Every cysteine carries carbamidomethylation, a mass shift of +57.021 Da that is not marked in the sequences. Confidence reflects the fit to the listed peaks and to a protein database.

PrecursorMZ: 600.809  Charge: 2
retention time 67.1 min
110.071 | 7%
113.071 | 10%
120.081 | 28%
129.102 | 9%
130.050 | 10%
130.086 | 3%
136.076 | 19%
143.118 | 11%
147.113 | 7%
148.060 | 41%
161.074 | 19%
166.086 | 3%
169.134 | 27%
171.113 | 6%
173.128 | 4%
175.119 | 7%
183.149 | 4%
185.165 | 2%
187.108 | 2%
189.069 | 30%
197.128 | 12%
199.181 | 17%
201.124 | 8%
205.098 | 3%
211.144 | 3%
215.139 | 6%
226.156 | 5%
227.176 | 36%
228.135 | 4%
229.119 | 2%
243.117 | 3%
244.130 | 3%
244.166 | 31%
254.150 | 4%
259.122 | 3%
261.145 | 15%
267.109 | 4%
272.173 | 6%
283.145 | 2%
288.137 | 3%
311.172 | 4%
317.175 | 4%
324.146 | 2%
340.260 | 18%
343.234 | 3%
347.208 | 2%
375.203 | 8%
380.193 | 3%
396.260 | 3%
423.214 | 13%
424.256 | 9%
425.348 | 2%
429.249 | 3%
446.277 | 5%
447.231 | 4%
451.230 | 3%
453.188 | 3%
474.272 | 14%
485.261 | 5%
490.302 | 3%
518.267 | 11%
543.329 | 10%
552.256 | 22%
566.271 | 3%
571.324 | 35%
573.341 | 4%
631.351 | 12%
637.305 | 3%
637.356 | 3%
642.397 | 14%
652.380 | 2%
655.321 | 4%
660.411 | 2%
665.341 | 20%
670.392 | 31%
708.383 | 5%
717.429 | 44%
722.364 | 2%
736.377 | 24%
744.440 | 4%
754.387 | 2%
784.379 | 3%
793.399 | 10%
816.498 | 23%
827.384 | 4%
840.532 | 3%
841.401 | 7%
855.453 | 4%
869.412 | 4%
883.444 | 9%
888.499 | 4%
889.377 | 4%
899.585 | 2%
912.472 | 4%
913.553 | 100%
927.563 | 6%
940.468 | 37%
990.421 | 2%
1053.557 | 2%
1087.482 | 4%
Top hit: VWHELAFGLE
Match probability: 90%
Other contenders: none
Modified residues: none
Chemical formula: C58H81N13O15
Calculated mass: 1199.5975 Da
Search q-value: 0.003
Observed mass: 1199.603 Da
Matched peaks:
| m/z | ion |
|---|---|
| 148.06 | y_1 |
| 940.47 | b_8 |
| 120.08 | Imm-F |
| 736.38 | b_6 |
| 552.26 | b_4 |
| 665.34 | b_5 |
| 261.15 | y_2 |
| 423.21 | b_3 |
| 631.35 | y_6-H2O |
| 130.05 | y_1-H2O |
| 883.44 | b_7 |
| 110.07 | Imm-H |
| 708.38 | a_6 |
| 855.45 | a_7 |
| 912.47 | a_8 |
| 453.19 | internal-WHE |
| 451.23 | internal-HELA |
| 380.19 | internal-HEL |
| 566.27 | internal-WHEL |
| 1053.56 | b_9 |

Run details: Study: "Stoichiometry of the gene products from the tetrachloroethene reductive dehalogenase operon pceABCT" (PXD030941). Cleaved with trypsin. Measurements were performed with Orbitrap Exploris 480 as the instrument.